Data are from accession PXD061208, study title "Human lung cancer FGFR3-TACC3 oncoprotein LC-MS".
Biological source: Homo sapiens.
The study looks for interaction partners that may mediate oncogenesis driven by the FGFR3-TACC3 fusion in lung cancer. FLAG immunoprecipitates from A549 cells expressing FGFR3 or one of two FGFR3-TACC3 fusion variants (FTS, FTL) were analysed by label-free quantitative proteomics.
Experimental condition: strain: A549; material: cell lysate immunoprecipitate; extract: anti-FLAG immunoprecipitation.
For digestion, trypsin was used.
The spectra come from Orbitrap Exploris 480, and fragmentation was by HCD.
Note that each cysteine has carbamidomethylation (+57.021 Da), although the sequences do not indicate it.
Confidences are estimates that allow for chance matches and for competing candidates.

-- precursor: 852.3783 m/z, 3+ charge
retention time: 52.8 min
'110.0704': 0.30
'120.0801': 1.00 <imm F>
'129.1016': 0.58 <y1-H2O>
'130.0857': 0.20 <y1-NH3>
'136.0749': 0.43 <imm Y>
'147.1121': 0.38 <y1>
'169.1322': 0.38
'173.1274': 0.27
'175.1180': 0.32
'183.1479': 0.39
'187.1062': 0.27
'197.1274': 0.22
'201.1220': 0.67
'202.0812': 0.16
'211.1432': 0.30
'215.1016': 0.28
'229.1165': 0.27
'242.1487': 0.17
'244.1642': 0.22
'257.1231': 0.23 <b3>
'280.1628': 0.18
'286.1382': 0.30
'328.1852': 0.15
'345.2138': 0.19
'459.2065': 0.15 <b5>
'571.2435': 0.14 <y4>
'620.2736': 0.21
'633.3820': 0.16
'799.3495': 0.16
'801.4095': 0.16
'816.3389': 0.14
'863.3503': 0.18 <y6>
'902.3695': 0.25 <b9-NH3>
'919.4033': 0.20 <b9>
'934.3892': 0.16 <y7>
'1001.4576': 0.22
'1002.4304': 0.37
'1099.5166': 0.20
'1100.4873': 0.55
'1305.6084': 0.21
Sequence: GAQAMQFGQPLVFDMAYENYM(ox)K (very likely)
Modified residues: oxidation on M21
Chemical formula: C114H167N27O34S3
Theoretical neutral mass: 2554.1331 Da
Matched intensity: 34%
Bond coverage: 7 of 21
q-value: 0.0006
From protein: tRNA methyltransferase 10 homolog C (TRMT10C, Q7L0Y3)
Protein positions: 195-216
Neutral mass: 2554.113 Da
Order not fixed by the main ion series: G1-Q3, A4-M5, Q6-Q9, P10-M15, Y17-E18, N19-M21